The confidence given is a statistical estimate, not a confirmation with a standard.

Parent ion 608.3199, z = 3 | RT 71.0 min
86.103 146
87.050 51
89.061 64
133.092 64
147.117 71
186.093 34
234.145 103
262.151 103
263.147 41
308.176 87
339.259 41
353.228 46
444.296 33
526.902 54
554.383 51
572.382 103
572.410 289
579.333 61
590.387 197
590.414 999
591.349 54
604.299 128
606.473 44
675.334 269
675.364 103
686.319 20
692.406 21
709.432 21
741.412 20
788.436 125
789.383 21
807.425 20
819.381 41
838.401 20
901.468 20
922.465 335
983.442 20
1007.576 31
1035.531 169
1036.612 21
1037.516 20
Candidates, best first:
1. [Carbamidomethyl]-HILASIDDLIANLDSR: low, 40%
2. H[Carbamidomethyl]ILASIDDLIANLDSR: very low, 35%
The doubt is over which residue is modified.
Neutral mass: 1821.938 Da
Fragment assignments under the best match: 262.151 is y(2) +SR, 604.299 is y(5) +NLD, 675.334 is y(6) +A, 788.436 is y(7) +I, 308.176 is b(2) +[Carbamidomethyl]-HI, 579.333 is b(5) +LAS, 692.406 is b(6) +I, 807.425 is b(7) +D, 922.465 is b(8) +D, 1035.531 is b(9) +L

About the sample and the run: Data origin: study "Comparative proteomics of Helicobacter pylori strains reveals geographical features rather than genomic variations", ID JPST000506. The enzyme used for digestion was trypsin.